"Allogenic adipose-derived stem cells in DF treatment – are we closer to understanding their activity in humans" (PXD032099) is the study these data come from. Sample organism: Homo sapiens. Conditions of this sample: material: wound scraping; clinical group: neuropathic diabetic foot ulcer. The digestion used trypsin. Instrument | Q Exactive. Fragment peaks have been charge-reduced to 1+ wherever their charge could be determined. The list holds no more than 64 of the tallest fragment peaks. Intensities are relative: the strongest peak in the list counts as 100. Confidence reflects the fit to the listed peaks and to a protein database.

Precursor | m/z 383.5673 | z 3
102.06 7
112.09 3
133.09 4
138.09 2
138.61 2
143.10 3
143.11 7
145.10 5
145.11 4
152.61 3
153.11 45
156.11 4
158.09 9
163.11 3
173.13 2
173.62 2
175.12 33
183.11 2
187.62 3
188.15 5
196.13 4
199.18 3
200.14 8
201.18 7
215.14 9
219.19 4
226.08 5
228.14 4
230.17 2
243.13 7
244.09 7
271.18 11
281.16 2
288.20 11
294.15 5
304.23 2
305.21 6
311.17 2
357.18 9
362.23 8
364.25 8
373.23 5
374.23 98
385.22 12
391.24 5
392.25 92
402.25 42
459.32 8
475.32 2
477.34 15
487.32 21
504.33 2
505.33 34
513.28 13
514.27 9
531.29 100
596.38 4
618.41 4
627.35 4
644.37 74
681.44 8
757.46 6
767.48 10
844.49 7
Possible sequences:
#1 (itraq8)-SILENLR	firm, 99%
Mods: an iTRAQ 8-plex tag on the N-terminus; Theoretical neutral mass: 1147.6868 Da; Error: -5.8 ppm; Explained intensity: 66%; Bonds covered: 6 of 6; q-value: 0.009; Species: Homo sapiens; Residues the ladder does not order: none
Peak labels: y_1 at 175.12, y_2 at 288.20, y_3 at 402.25, y_4 at 531.29, y_5 at 644.37, y_6 at 757.46, b_1 at 392.25, b_2 at 505.33, b_3 at 618.41, y_1-NH3 at 158.09, y_2-NH3 at 271.18, y_3-NH3 at 385.22, y_4-H2O at 513.28, y_5-NH3 at 627.35, b_2-H2O at 487.32, a_1 at 364.25, a_2 at 477.34, int. NL-CO at 200.14, int. LE-CO at 215.14, int. EN-H2O at 226.08, int. NL at 228.14, int. LE at 243.13, int. EN at 244.09, int. LEN at 357.18, immonium E at 102.06, immonium R-NH3 at 112.09, tag ion at 305.21